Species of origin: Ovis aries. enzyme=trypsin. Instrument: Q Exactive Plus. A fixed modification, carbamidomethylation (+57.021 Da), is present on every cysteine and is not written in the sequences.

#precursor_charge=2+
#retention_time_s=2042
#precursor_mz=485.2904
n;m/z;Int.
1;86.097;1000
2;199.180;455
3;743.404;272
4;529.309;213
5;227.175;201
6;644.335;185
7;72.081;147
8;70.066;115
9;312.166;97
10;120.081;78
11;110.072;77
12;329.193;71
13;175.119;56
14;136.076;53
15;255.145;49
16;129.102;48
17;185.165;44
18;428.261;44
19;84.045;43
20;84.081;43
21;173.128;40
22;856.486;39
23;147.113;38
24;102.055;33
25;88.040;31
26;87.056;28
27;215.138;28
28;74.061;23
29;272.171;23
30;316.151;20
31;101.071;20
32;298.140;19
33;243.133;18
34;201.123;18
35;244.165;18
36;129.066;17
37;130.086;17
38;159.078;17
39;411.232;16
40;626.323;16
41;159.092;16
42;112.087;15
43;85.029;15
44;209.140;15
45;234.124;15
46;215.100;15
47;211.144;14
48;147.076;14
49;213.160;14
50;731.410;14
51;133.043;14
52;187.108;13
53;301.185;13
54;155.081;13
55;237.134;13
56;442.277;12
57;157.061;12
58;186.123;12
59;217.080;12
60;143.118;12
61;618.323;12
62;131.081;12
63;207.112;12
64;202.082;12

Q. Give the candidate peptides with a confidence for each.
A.
#1 LLVDTVGPR, probability 0.99

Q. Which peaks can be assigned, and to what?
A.
* 86.097 = immonium L/I
* 199.180 = a2
* 743.404 = y7
* 529.309 = y5
* 227.175 = b2
* 644.335 = y6
* 72.081 = immonium V
* 70.066 = immonium P
* 312.166 = y3-NH3
* 329.193 = y3
* 175.119 = y1
* 255.145 = y2-NH3
* 185.165 = internal LV-CO
* 428.261 = y4
* 173.128 = internal TV-CO
* 856.486 = y8
* 88.040 = immonium D
* 74.061 = immonium T
* 272.171 = y2
* 316.151 = internal VDT
* 298.140 = internal VDT-H2O
* 201.123 = internal TV
* 411.232 = y4-NH3
* 626.323 = y6-H2O
* 112.087 = immonium R-NH3
* 215.100 = internal VD
* 213.160 = internal LV
* 187.108 = internal VD-CO
* 155.081 = internal GP
* 217.080 = internal DT

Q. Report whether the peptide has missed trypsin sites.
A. Missed cleavages: none.

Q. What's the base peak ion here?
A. The m/z 86.097 peak is immonium L/I, meaning the immonium ion of leucine or isoleucine.

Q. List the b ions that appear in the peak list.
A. b2.

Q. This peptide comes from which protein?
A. Carboxypeptidase Q (CPQ, A0AC11ASC3), residues 95 to 103; the same sequence is also encoded elsewhere (other genes: 1).